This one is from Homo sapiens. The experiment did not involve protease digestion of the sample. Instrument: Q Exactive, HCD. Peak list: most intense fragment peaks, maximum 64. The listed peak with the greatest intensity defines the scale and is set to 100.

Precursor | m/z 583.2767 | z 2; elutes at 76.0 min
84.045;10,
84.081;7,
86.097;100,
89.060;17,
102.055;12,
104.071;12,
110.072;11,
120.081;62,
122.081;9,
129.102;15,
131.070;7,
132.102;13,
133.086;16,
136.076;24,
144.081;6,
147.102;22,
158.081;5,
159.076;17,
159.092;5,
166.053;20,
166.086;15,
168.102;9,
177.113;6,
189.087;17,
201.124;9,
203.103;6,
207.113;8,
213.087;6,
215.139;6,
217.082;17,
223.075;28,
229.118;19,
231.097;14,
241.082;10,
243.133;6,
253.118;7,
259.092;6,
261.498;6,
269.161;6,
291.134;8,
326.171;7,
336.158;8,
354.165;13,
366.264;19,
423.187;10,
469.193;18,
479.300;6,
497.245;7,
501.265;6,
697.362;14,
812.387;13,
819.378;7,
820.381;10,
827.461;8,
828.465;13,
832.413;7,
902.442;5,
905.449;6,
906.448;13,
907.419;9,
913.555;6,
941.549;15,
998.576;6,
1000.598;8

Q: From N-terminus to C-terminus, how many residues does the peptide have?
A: Residue count: 10.

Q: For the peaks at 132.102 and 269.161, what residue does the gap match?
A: The step is 137.059; histidine (H) has residue mass 137.059 and matches it.

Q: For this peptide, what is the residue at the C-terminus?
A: Residue: leucine or isoleucine (L/I).

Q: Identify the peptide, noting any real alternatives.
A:
1. (-17.03)-QELDLSNNHL (secure)

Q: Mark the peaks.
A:
- 84.045: a1
- 86.097: imm. L/I
- 102.055: imm. E
- 110.072: imm. H
- 132.102: y1
- 213.087: a2
- 241.082: b2
- 269.161: y2
- 326.171: a3
- 336.158: b3-H2O
- 354.165: b3
- 469.193: b4
- 497.245: y4
- 697.362: y6
- 812.387: y7

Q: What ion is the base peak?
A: The peak at m/z 86.097 belongs to imm. L/I, i.e. the immonium ion of leucine or isoleucine.

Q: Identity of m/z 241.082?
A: m/z 241.082 is b2: the first 2 residues (QE), charge 1+.

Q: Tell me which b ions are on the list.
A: b2, b3 and b4.

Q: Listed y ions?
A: y1, y2, y4, y6 and y7.